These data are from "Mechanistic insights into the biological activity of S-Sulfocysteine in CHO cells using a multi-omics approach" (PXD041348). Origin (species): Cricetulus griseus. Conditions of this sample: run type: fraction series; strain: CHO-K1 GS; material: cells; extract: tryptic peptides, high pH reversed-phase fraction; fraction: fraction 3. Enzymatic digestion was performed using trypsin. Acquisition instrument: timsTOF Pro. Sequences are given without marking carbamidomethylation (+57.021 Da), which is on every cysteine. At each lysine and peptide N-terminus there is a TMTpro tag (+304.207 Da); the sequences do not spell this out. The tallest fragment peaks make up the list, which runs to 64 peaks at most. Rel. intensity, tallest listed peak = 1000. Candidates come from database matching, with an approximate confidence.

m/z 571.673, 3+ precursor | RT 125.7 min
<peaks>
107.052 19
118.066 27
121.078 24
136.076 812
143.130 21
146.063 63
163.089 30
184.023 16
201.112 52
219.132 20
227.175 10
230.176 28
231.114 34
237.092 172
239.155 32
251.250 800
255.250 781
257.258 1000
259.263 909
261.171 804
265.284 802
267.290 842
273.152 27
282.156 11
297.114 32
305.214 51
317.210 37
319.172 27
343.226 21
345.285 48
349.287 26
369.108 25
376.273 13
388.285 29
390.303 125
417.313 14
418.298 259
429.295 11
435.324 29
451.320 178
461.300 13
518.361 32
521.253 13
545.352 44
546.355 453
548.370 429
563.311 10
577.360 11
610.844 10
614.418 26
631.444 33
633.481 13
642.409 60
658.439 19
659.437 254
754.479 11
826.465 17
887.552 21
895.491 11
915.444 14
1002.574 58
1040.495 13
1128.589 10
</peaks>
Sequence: IQLLDDYPK
Match probability: 99%
Molecular formula: C67[13C]14H131N13[15N]4O22
Calculated mass: 1712.0006 Da
Precursor neutral mass: 1711.997 Da
Termini: one end was not made by the enzyme
Order not fixed by the main ion series: L4-D5
Assigned peaks:
<peaks>
107.052 19 n/a
118.066 27 n/a
121.078 24 n/a
136.076 812 immonium Y
143.130 21 n/a
146.063 63 n/a
163.089 30 n/a
184.023 16 n/a
201.112 52 n/a
219.132 20 n/a
227.175 10 n/a
230.176 28 n/a
231.114 34 n/a
237.092 172 n/a
239.155 32 n/a
251.250 800 n/a
255.250 781 n/a
257.258 1000 n/a
259.263 909 n/a
261.171 804 n/a
265.284 802 n/a
267.290 842 n/a
273.152 27 n/a
282.156 11 n/a
297.114 32 n/a
305.214 51 cleaved tag
317.210 37 n/a
319.172 27 n/a
343.226 21 n/a
345.285 48 n/a
349.287 26 n/a
369.108 25 n/a
376.273 13 n/a
388.285 29 n/a
390.303 125 a1
417.313 14 n/a
418.298 259 b1
429.295 11 n/a
435.324 29 n/a
451.320 178 y1
461.300 13 n/a
518.361 32 a2
521.253 13 n/a
545.352 44 n/a
546.355 453 b2
548.370 429 y2
563.311 10 n/a
577.360 11 n/a
610.844 10 n/a
614.418 26 n/a
631.444 33 a3
633.481 13 n/a
642.409 60 b3-NH3
658.439 19 n/a
659.437 254 b3
754.479 11 n/a
826.465 17 y4
887.552 21 b5
895.491 11 n/a
915.444 14 n/a
1002.574 58 b6
1040.495 13 n/a
1128.589 10 n/a
</peaks>